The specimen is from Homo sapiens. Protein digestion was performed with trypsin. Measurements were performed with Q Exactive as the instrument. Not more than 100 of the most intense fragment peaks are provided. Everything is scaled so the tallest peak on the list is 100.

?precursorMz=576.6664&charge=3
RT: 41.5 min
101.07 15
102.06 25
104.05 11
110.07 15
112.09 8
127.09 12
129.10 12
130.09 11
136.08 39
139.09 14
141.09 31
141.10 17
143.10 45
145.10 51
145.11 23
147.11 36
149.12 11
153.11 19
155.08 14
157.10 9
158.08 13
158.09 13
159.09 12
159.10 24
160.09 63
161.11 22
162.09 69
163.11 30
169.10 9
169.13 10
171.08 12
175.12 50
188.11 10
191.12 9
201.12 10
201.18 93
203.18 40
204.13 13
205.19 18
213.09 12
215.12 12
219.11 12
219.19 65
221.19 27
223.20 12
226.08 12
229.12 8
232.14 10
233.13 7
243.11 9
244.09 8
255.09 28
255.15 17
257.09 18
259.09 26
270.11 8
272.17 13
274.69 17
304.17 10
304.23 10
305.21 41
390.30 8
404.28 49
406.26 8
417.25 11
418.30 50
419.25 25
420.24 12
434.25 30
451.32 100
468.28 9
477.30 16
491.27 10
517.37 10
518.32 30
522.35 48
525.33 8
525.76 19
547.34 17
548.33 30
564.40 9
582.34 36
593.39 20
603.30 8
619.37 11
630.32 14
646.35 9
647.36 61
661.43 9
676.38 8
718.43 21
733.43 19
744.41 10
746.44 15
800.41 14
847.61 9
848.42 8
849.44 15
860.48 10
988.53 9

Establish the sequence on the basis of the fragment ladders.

A neutral mass of 1726.977 Da follows from the precursor at m/z 576.6664 with charge 3+.

y series, C-terminal end first, starting from the mass of water plus a proton (19.018):
y1 451.32: +432.30 = K(+304.21)
y2 522.35: +71.03 = A
y3 593.39: +71.04 = A
What is left from the last y ion to MH+: 1134.59 = a gap, not read here

The b-ion series, read from the N-terminus, with a start of 1.007 (one proton):
b1 404.28: +403.27 = V with the terminal +304.21
b2 518.32: +114.04 = N
b3 647.36: +129.04 = E
b4 746.44: +99.08 = V
b5 860.48: +114.04 = N
b6 988.53: +128.05 = Q

Given the precursor mass, the b ion at 988.53 and the y ion at 593.39 break bonds that are 147.07 apart: F

The matched sequence, [iTRAQ8plex]-VNEVNQFAAK[iTRAQ8plex], has a theoretical mass of 1726.983 Da.

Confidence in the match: near certain, 99%
Identified fragments:
  451.32 y1
  647.36 b3
  404.28 b1
  522.35 y2
  305.21 whole tag
  518.32 b2
  102.06 imm E
  593.39 y3
  101.07 imm Q
  746.44 b4
  619.37 a3
  860.48 b5
  988.53 b6